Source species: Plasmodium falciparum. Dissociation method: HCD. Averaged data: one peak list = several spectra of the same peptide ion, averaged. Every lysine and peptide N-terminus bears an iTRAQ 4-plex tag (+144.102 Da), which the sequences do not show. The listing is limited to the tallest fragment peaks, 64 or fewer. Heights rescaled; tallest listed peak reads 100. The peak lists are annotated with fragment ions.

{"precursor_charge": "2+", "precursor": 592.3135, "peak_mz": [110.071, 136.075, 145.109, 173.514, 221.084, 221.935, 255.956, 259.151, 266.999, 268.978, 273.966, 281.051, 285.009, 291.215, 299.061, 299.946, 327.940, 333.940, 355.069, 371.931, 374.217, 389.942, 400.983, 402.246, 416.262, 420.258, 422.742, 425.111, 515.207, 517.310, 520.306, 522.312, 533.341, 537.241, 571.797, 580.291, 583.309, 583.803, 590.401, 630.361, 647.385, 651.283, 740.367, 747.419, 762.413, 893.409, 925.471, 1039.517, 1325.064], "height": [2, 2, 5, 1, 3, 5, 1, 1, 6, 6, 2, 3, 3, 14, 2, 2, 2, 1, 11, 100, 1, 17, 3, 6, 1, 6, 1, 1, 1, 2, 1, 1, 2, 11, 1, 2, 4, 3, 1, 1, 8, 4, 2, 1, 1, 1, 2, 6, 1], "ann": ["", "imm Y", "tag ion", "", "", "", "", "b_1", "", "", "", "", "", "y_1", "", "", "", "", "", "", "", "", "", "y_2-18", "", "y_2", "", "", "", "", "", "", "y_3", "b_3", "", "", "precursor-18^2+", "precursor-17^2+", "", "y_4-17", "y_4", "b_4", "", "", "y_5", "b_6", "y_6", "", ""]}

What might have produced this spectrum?
NYDNIEK
Estimated probability: 99%
Other contenders: nothing close